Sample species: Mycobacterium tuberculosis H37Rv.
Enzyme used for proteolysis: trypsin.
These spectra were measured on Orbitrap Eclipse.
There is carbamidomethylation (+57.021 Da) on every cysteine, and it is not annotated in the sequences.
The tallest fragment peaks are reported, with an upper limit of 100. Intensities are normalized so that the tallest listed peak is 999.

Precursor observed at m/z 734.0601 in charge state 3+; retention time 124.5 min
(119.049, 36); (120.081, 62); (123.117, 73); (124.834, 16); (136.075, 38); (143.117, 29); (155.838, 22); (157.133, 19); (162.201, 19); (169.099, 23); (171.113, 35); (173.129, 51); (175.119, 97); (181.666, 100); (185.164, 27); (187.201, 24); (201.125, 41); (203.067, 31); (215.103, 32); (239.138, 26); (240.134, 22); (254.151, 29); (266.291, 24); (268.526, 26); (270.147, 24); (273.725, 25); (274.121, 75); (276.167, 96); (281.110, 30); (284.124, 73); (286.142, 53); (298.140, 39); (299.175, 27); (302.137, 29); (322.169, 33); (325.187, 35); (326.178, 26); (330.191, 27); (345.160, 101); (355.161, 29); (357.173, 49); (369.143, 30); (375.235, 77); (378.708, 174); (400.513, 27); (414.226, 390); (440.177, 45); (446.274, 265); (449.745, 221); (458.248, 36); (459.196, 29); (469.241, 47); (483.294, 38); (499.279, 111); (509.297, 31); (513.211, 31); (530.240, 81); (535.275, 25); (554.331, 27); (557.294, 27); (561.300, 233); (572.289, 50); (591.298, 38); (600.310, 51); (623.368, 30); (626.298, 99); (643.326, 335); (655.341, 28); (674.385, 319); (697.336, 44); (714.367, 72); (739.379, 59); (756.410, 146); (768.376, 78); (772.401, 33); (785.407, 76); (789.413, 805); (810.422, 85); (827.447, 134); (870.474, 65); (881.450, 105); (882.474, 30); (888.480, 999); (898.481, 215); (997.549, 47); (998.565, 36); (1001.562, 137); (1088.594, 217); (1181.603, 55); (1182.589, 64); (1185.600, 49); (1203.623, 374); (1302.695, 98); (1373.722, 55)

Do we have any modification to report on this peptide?
Negative.

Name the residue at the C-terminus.
Arginine, symbol R.

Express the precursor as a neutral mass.
2199.158 Da, found by subtracting 1.00728 from the m/z and multiplying the difference by 3.

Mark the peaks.
175.119 = y1, 276.167 = y2, 375.235 = y3, 446.274 = y4, 561.300 = y5, 674.385 = y6, 789.413 = y7, 888.480 = y8, 1001.562 = y9, 1088.594 = y10, 1203.623 = y11, 1302.695 = y12, 1373.722 = y13, 274.121 = b2, 345.160 = b3, 458.248 = b4, 572.289 = b5, 643.326 = b6, 756.410 = b7, 827.447 = b8, 898.481 = b9, 997.549 = b10, 870.474 = y8-H2O, 714.367 = y14-NH3^2, 626.298 = b6-NH3, 739.379 = b7-NH3, 810.422 = b8-NH3, 881.450 = b9-NH3, 1181.603 = b12-H2O, 1182.589 = b12-NH3, 143.117 = int. AV-CO, 171.113 = int. AV, 173.129 = int. SL-CO, 201.125 = int. SL, 203.067 = int. DS, 215.103 = int. VD, 284.124 = int. VDS-H2O, 286.142 = int. AVD, 299.175 = int. ALN, 302.137 = int. VDS

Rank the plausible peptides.
ICALNALAAVDSLVDLDAVTR (99%)

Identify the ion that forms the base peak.
At m/z 888.480: y8, corresponding to the last 8 residues (VDLDAVTR), charge 1+.